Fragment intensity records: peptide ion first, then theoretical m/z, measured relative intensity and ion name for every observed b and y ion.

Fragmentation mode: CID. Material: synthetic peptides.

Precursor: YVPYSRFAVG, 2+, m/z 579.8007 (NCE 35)
- 263.139=6.0 "b2"
- 448.735=100.0 "y8²⁺"
- 492.751=4.0 "b8²⁺"
- 542.285=10.0 "b9²⁺"
- 896.462=22.0 "y8"
- 984.494=3.0 "b8"

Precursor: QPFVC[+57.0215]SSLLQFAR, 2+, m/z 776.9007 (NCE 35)
- 246.156=6.0 "y2"
- 373.187=2.0 "b3"
- 393.224=37.0 "y3"
- 472.255=17.0 "b4"
- 521.283=61.0 "y4"
- 541.277=8.0 "y9²⁺"
- 590.811=11.0 "y10²⁺"
- 632.286=3.0 "b5"
- 634.367=52.0 "y5"
- 664.345=17.0 "y11²⁺"
- 712.871=6.0 "y12²⁺"
- 719.318=4.0 "b6"
- 747.451=23.0 "y6"
- 834.483=40.0 "y7"
- 919.434=2.0 "b8"
- 921.515=91.0 "y8"
- 1032.518=3.0 "b9"
- 1081.546=100.0 "y9"
- 1160.577=2.0 "b10"
- 1180.614=9.0 "y10"
- 1327.683=12.0 "y11"
- 1378.682=2.0 "b12"

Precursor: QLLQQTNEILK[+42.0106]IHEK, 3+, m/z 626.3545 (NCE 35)
- 242.150=11.0 "b2"
- 276.155=5.0 "y2"
- 348.706=3.0 "y5²⁺"
- 355.234=7.0 "b3"
- 405.248=7.0 "y6²⁺"
- 413.214=9.0 "y3"
- 461.790=7.0 "y7²⁺"
- 483.293=2.0 "b4"
- 526.298=17.0 "y4"
- 583.332=7.0 "y9²⁺"
- 611.351=4.0 "b5"
- 633.856=17.0 "y10²⁺"
- 676.383=2.0 "b11²⁺"
- 696.404=18.0 "y5"
- 697.886=100.0 "y11²⁺"
- 761.915=70.0 "y12²⁺"
- 801.454=4.0 "b13²⁺"
- 809.488=34.0 "y6"
- 818.457=65.0 "y13²⁺"
- 865.975=4.0 "b14²⁺"
- 874.999=4.0 "y14²⁺"
- 922.572=6.0 "y7"
- 955.484=1.0 "b8"
- 1051.615=5.0 "y8"
- 1181.652=3.0 "b10"

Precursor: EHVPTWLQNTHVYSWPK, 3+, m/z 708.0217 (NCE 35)
- 267.109=4.0 "b2"
- 366.177=8.0 "b3"
- 680.340=2.0 "y5"
- 686.854=3.0 "y11²⁺"
- 779.409=3.0 "y6"
- 830.418=2.0 "y13²⁺"
- 878.944=100.0 "y14²⁺"
- 928.478=18.0 "y15²⁺"

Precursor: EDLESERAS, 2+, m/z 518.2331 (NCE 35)
- 177.087=1.0 "y2"
- 245.077=2.0 "b2"
- 333.188=10.0 "y3"
- 358.161=2.0 "b3"
- 396.198=3.0 "y7²⁺"
- 430.193=2.0 "b7²⁺"
- 453.712=3.0 "y8²⁺"
- 462.231=11.0 "y4"
- 465.712=10.0 "b8²⁺"
- 487.203=8.0 "b4"
- 549.263=39.0 "y5"
- 574.235=1.0 "b5"
- 678.305=15.0 "y6"
- 703.278=100.0 "b6"
- 791.389=5.0 "y7"
- 859.379=2.0 "b7"
- 906.416=2.0 "y8"

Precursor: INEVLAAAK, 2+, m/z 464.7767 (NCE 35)
- 147.113=2.0 "y1"
- 218.150=6.0 "y2"
- 228.134=36.0 "b2"
- 289.187=9.0 "y3"
- 351.213=8.0 "y7²⁺"
- 357.177=23.0 "b3"
- 360.224=29.0 "y4"
- 408.235=9.0 "y8²⁺"
- 456.245=43.0 "b4"
- 473.308=62.0 "y5"
- 569.329=5.0 "b5"
- 572.377=47.0 "y6"
- 640.366=9.0 "b6"
- 701.419=100.0 "y7"
- 711.404=3.0 "b7"
- 782.441=2.0 "b8"
- 815.462=28.0 "y8"